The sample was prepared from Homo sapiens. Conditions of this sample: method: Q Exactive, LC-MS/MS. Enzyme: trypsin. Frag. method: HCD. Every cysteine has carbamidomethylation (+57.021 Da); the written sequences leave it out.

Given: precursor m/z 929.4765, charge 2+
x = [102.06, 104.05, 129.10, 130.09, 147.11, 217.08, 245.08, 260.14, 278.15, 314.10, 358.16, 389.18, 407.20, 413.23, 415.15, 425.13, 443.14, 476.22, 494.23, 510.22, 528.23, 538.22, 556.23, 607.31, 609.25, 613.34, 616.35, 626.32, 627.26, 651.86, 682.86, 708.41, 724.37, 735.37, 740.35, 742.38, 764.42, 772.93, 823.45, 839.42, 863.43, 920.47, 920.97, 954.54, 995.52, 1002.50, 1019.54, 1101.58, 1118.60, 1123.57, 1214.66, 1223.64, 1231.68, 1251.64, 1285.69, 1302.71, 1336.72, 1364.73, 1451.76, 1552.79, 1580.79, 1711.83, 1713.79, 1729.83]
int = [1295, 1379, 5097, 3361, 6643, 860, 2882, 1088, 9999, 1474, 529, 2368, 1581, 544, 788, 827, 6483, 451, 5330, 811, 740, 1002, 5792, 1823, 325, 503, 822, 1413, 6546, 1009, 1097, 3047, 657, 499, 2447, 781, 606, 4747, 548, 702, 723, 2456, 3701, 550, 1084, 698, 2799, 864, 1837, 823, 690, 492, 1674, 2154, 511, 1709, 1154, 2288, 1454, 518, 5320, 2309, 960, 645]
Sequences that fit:
* (pyro)-QSDELALVRQQLSEMK - 0.99
Error: +4.4 ppm
Share of listed intensity explained: 95%
Bond coverage: 13 of 15
Protein match: Ribosome-binding protein 1 (RRBP1, Q9P2E9)
Location: 1247-1262
Protein's organism: Homo sapiens
Marked peaks: y2 at 278.15, y1 at 147.11, b6 at 627.26, b4 at 443.14, b5 at 556.23, y4 at 494.23, b14 at 1580.79, y1-H2O at 129.10, y13++ at 772.93, precursor-NH3++ at 920.97, y1-NH3 at 130.09, y12++ at 708.41, DE internal at 245.08, y8 at 1019.54, precursor-H2O++ at 920.47, b7 at 740.35, y3-H2O at 389.18, b15 at 1711.83, b12 at 1364.73, b11 at 1251.64, y9 at 1118.60, y5 at 607.31, y11 at 1302.71, y10 at 1231.68, y3 at 407.20, b3 at 314.10, b13 at 1451.76, b11++ at 626.32, imm(M) at 104.05, imm(E) at 102.06, a12 at 1336.72, b12++ at 682.86, y2-H2O at 260.14, b9 at 995.52, y11++ at 651.86, b5-H2O at 538.22, y9-NH3 at 1101.58, SE internal at 217.08, b4-H2O at 425.13, b10 at 1123.57, y10++ at 616.35, a4 at 415.15, a5 at 528.23, y7 at 863.43, b8 at 839.42, y8-NH3 at 1002.50, y10-NH3 at 1214.66, y13-NH3++ at 764.42, RQQ internal at 413.23, DEL internal at 358.16, y11-NH3 at 1285.69, y6 at 735.37, a11 at 1223.64, b6-H2O at 609.25